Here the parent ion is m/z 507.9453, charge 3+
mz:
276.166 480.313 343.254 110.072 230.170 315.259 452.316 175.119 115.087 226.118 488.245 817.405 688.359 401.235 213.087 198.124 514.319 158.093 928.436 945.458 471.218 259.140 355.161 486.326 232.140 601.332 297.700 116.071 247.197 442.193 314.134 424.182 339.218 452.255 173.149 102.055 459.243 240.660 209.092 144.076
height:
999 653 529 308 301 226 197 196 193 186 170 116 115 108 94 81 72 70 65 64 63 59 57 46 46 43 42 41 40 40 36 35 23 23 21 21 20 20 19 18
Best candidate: [TMT6plex]-LHPQESLPDTR
Match probability: 99%
Chemical formula: C63[13C]4H109N18[15N]O21 | Precursor error: -0.6 ppm | Share of listed intensity explained: 86% | Cleavages seen: 9 of 10 | Protein: Cyclin-T1 (CCNT1, O60563) | Protein positions: 112-122 | Organism: Homo sapiens | Observed mass: 1520.814 Da
Annotated peaks:
imm(E) 102.06
imm(H) 110.07
y1-NH3 158.09
y1 175.12
int PQ-CO 198.12
int PD 213.09
int PQ 226.12
intact tag 230.17
b2++ 240.66
y2-NH3 259.14
y2 276.17
int PDT 314.13
a1 315.26
b1 343.25
int PQE 355.16
int PQES 442.19
a2 452.32
y4-NH3 471.22
b2 480.31
y4 488.25
y5 601.33
y6 688.36
y7 817.41
y8-NH3 928.44
y8 945.46

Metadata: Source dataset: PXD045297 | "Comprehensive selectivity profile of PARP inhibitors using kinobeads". Sample species: Homo sapiens. The sample: material: lysate mix of HEK293, K-562, HepG2 cells and placenta; method: kinobeads pull-down, TMT labelled. Proteins were proteolysed with trypsin.